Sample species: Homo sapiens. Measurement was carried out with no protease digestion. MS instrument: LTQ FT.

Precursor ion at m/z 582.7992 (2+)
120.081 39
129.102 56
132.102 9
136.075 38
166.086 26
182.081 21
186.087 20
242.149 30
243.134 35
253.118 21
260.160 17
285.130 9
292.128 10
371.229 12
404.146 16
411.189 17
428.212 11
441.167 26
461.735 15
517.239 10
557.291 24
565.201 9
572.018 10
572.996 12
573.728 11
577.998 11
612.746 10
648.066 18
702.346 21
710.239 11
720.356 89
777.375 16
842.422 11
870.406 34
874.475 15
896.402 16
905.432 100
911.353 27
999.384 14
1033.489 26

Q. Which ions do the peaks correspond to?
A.
- 905.432: b(8)+
- 720.356: b(6)+
- 136.075: immonium Y
- 243.134: y(2)-NH3+
- 242.149: y(2)-H2O+
- 1033.489: b(9)+
- 557.291: b(5)+
- 702.346: b(6)-H2O+
- 186.087: internal GQ
- 260.160: y(2)+
- 777.375: b(7)+
- 371.229: b(3)+
- 428.212: y(4)-NH3+
- 292.128: internal AYG
- 132.102: y(1)+

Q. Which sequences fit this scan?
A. KEIDAYGQQL
ID confidence: 0.99

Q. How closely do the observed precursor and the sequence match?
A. The theoretical m/z is 582.7984, which gives an error of +1.4 ppm.